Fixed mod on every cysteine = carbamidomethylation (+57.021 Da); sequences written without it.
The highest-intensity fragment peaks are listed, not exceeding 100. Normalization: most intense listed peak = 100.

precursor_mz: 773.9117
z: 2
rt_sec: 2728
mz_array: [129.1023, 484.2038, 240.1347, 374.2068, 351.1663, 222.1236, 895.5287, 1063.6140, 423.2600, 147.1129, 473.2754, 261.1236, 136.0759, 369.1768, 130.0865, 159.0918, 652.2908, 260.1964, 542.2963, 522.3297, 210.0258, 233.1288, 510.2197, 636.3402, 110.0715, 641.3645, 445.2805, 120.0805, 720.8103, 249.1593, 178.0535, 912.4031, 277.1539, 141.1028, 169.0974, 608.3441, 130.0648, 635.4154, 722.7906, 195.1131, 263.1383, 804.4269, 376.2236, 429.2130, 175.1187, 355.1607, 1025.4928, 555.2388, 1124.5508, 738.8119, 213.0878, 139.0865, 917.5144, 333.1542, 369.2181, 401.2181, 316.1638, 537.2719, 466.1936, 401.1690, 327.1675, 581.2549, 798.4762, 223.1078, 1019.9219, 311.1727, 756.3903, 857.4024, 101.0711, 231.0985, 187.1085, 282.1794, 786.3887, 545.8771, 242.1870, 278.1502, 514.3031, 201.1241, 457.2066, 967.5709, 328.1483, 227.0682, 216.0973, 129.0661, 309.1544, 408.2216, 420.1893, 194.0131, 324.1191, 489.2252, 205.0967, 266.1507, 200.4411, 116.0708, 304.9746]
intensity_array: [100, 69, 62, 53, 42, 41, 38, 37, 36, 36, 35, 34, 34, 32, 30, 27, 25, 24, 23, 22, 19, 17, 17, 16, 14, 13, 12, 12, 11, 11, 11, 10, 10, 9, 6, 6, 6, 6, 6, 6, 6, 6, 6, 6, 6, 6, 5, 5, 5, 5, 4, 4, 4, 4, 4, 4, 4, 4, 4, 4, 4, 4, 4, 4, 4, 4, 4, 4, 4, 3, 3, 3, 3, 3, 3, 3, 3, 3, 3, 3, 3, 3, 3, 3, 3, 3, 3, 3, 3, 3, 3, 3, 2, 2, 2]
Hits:
  (-17.03)-QKEDPAPYLVYLK (confident)
PTMs: cyclisation to pyroglutamate on the N-terminus; Monoisotopic mass: 1545.8079 Da; Mass error: +0.6 ppm; Species: Homo sapiens; Measured neutral mass: 1545.809 Da
Assignments:
ion	m/z
y1	147.11
y2	260.20
y3	423.26
y4	522.33
y5	635.42
y6	798.48
y7	895.53
y9	1063.61
b2	240.13
b3	369.18
b4	484.20
b5	581.25
b6	652.29
b8	912.40
b9	1025.49
b10	1124.55
y1-H2O	129.10
y1-NH3	130.09
y2-H2O	242.19
b2-H2O	222.12
b2-NH3	223.11
b3-H2O	351.17
b4-H2O	466.19
int. PA-CO	141.10
int. PA	169.10
int. DP	213.09
int. PY-CO	233.13
int. YL-CO	249.16
int. PY	261.12
int. VY	263.14
int. PAP	266.15
int. YL	277.15
int. PYL	374.21
int. YLV	376.22
int. PAPY	429.21
int. PYLV	473.28
int. PAPYL	542.30
int. PYLVY	636.34
int. PAPYLV	641.36
immonium Q	101.07
immonium Y	136.08

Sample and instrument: The material is from Homo sapiens. Conditions of this sample: material: ejaculated spermatozoa. Peptides were fragmented with HCD.